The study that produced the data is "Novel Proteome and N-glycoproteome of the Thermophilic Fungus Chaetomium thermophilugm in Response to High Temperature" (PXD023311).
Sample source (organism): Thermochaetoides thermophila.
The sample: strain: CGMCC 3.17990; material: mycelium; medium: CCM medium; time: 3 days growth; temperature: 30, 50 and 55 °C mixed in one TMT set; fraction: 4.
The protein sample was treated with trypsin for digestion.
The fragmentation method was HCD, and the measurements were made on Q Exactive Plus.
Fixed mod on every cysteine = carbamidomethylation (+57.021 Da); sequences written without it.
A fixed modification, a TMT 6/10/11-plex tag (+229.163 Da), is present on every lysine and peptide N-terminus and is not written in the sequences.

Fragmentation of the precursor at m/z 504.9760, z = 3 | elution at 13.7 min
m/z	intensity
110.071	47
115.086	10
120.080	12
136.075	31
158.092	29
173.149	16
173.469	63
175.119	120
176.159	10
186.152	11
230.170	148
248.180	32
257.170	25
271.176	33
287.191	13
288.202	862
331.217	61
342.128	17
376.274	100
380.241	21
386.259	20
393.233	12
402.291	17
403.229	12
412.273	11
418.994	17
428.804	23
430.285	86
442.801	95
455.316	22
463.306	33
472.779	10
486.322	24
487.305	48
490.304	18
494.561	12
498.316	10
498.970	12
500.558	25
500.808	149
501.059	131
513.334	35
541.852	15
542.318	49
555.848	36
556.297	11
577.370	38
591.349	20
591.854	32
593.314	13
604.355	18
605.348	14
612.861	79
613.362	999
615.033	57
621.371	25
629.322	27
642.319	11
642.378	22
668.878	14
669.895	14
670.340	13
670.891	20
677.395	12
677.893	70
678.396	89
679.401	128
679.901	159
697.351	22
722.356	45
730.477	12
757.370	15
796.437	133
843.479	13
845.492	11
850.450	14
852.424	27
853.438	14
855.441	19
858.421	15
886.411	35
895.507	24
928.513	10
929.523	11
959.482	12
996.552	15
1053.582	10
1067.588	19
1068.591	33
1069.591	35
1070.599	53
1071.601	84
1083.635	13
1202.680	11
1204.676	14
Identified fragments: {"y1 +R": 175.12, "y2 +I": 288.20, "y3 +D": 403.23, "y5 +PE": 629.32, "y7 +PK": 1083.64, "y7^2+": 542.32, "y8^2+ +V": 591.85, "b1 +T": 331.22, "b2 +V": 430.29, "b4^2+ +PK": 442.80, "b6^2+ +PE": 555.85, "b7^2+ +D": 613.36, "y1-17": 158.09, "y2-17": 271.18, "b2-18": 412.27, "b7-18^2+": 604.36, "a2": 402.29, "precursor-18^3+": 498.97, "internal-PED": 342.13, "internal-PK": 455.32, "internal-PKPED": 796.44, "intact tag": 230.17}
Matches:
#1 TVPKPEDIR 0.98
Chemical formula: C62[13C]8H119N15[15N]2O19
Calculated monoisotopic mass: 1511.9077 Da
Mass error: -1.0 ppm
Explained intensity: 55%
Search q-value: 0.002
Source protein: Inosine/uridine-preferring nucleoside hydrolase domain-containing protein (CTHT_0060110, G0SEY2)
Protein positions: 343-351
Neutral mass: 1511.906 Da